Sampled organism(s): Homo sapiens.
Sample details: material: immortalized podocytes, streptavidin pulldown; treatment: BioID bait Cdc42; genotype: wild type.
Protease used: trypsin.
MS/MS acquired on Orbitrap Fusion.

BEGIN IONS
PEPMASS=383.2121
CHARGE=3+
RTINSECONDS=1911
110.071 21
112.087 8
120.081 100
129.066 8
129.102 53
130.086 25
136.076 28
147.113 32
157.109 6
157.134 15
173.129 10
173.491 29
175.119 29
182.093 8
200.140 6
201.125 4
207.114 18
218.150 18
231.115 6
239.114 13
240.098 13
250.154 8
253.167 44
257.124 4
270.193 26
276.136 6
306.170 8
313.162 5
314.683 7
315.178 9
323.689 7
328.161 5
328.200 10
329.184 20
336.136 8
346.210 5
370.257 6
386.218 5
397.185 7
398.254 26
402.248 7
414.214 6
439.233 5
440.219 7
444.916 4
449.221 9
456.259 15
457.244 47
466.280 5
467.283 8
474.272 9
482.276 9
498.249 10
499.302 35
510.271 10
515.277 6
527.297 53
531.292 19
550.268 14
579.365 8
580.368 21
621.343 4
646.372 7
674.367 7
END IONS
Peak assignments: 147.113 y1 +K, 218.150 y2 +A, 346.210 y3 +Q, 474.272 y4 +Q, 621.343 y5 +F, 270.193 b2 +LR, 398.254 b3 +Q, 527.297 b4 +E, 674.367 b5 +F, 129.102 y1-H2O, 130.086 y1-NH3, 200.140 y2-H2O, 201.125 y2-NH3, 328.200 y3-H2O, 329.184 y3-NH3, 456.259 y4-H2O, 457.244 y4-NH3, 253.167 b2-NH3, 510.271 b4-NH3, 370.257 a3, 499.302 a4, 646.372 a5, 257.124 int QQ, 276.136 int FQ, 414.214 int RQE, 112.087 immonium R-NH3, 120.081 immonium F
Assignment: LRQEFQQAK
Confidence: 99%
Close rivals: none
Modified residues: none
Elemental formula: C50H82N16O15
Theoretical neutral mass: 1146.6146 Da
Precursor error: -0.1 ppm
Explained intensity: 59%
Bonds covered: 7 of 8
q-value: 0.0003
From protein: Partitioning defective 3 homolog (PARD3, Q8TEW0)
Protein positions: 1157-1165
Neutral mass: 1146.614 Da
Residues the ladder does not order: L1-R2